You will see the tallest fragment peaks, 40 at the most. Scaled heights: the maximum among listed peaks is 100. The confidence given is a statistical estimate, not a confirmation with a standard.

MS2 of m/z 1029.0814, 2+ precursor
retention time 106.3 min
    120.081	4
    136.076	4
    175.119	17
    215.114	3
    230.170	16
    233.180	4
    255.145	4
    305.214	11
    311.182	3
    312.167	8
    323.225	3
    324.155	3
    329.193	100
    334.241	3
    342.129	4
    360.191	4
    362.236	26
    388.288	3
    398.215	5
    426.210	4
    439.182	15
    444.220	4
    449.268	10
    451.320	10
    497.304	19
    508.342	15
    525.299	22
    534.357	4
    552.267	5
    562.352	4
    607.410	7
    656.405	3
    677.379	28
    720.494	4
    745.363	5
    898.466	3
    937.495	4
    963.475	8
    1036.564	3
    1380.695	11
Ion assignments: 451.320: y1; 508.342: y2; 607.410: y3; 720.494: y4; 362.236: b1; 525.299: b2; 963.475: b6; 334.241: a1; 497.304: a2; 324.155: int(PPE); 342.129: int(PED); 439.182: int(PPED); 552.267: int(PPEDI); 120.081: imm(F); 136.076: imm(Y); 305.214: cleaved tag
Best hit: (+304.21)-GYPPEDIFNLVGK(+304.21) (99%)
PTMs: a TMTpro tag on the N-terminus and a TMTpro tag on K13; Chemical formula: C84[13C]14H151N17[15N]4O26; Error: -0.4 ppm; Matched intensity: 39%; Backbone bonds with an ion: 7 of 12; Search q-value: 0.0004; Measured neutral mass: 2056.148 Da; Order not shown by the fragments: P3-D6, I7-N9

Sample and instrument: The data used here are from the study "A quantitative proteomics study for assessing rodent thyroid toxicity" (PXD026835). The analysed material came from Rattus norvegicus. Sample details: strain: Wistar (RjHan:WI), male; material: liver; fraction: 1. Enzyme used for proteolysis: trypsin. Which instrument and fragmentation? Q Exactive HF and HCD.